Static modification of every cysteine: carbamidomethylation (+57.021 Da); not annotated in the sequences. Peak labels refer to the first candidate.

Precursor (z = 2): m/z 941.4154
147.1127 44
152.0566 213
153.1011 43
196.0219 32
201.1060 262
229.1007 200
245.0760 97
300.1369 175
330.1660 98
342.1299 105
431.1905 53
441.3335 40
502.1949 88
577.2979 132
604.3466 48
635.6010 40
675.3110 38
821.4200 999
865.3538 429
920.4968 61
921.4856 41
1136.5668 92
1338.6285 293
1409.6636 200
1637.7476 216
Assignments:
  147.1127 y_1 +K
  577.2979 y_5
  821.4200 y_7 +PF
  920.4968 y_8 +V
  1136.5668 y_10 +SE
  1338.6285 y_12 +SD
  1409.6636 y_13 +A
  1637.7476 y_15 +PM
  245.0760 b_2 +DE
  342.1299 b_3 +P
  201.1060 int(PM-CO)
  229.1007 int(PM)
  300.1369 int(PMA)
  431.1905 int(PFGE)
  502.1949 int(PMASD)
Candidate sequences:
#1 DEPMASDSEVPFGELMK (0.99)
Mods: none; Chemical formula: C80H124N18O30S2; Error: -0.5 ppm; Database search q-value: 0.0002; Protein match: DNA topoisomerase 1 (top-1, O17966); Protein's organism: Caenorhabditis elegans; Order taken from the database: D1-E2, S6-D7, S8-E9, P11-F12, G13-M16

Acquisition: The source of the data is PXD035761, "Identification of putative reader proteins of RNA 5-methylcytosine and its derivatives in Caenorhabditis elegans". Sampled organism(s): Caenorhabditis elegans. Sample conditions: material: whole worm lysate, RNA bait pulldown; time: gravid adult; medium: NGM plates with E. coli HB101. Proteolysis: trypsin. Analysis was carried out on Q Exactive. Peaks come from MaxQuant's processed lists, in which most multiply charged fragments are given as 1+.